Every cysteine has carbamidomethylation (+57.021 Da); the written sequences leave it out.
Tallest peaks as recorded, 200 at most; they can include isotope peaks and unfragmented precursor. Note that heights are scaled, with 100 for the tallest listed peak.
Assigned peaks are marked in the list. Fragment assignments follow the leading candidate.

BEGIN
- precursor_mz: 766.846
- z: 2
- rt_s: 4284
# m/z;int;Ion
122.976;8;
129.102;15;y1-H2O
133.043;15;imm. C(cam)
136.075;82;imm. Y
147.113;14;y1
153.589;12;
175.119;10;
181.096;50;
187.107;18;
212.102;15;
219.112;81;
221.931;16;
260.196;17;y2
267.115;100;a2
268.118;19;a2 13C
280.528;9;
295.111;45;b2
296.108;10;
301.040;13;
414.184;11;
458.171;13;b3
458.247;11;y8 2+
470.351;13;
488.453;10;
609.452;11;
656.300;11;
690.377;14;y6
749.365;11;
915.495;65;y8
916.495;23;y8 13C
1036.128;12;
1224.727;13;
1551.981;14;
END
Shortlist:
- YMYCPQGMLELK - very high
Modifications: only the fixed ones
Molecular formula: C68H105N15O19S3
Monoisotopic mass: 1531.6873 Da
Share of listed intensity explained: 55%
Cleavages seen: 6 of 11
Source protein: RNA polymerase, sigma-54 (Sigma N) factor (rpoN, A0A0K2G9L8)
Measured neutral mass: 1531.677 Da
Order not shown by the fragments: Y1-M2, P5-Q6, G7-E10

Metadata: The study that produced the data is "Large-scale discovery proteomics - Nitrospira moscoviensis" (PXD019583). The sample under study is from Nitrospira moscoviensis. The sample: run type: fraction series; strain: M-1; genome: NZ_CP011801.1; material: cells; medium: NOB mineral salts medium with nitrite; setting: membrane bioreactor, steady state; extract: soluble protein fraction, high pH reversed-phase fractionated; fraction: high pH fraction 5. Protease used: trypsin. The mass spectrometer was Q Exactive.